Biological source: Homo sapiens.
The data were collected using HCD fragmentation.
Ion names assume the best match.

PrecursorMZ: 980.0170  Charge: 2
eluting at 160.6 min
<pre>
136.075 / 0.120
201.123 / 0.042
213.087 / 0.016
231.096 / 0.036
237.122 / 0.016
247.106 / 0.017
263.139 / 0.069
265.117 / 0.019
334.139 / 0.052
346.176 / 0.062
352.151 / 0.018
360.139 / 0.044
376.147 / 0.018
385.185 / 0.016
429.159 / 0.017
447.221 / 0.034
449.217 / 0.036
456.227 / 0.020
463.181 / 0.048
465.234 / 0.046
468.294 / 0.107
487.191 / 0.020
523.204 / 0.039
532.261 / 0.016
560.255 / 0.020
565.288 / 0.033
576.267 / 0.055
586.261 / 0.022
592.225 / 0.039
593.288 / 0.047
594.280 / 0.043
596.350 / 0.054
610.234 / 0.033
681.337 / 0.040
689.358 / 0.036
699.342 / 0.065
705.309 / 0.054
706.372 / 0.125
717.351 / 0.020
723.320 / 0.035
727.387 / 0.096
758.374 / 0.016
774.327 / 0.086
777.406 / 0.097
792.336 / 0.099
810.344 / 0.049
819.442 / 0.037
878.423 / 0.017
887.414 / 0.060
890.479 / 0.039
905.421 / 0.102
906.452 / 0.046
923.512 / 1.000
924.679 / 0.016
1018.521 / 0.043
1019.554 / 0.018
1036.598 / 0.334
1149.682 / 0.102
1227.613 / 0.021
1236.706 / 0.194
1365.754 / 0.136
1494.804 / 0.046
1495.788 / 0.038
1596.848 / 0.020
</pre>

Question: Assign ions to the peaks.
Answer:
136.08	imm Y
201.12	b_2
213.09	int. TE-H2O
231.10	int. TE
237.12	int. YT-CO
247.11	int. YT-H2O
265.12	int. YT
334.14	int. SYT-H2O
346.18	b_3-H2O
352.15	int. SYT
360.14	int. TEE
447.22	b_4-H2O
456.23	int. PVMQ
465.23	b_4
468.29	y_4
523.20	int. YTEE
576.27	b_5-H2O
593.29	int. PVMQH
594.28	b_5
596.35	y_5
705.31	b_6-H2O
706.37	int. PVMQHL
723.32	b_6
727.39	y_6
792.34	b_7-H2O
810.34	b_7
905.42	b_8-H2O
923.51	y_8
1018.52	b_9-H2O
1019.55	y_9-NH3
1036.60	y_9
1149.68	y_10
1236.71	y_11
1365.75	y_12
1494.80	y_13

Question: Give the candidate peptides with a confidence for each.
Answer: LSYTEESLLPVMQHLAK, probability 99%

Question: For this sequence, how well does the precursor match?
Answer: Referenced to the computed m/z of 980.0164, the error is +0.6 ppm.

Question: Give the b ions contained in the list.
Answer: b2, b4, b5, b6 and b7.

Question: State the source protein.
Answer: G2/mitotic-specific cyclin-B1 (CCNB1, P14635), residues 369 to 385.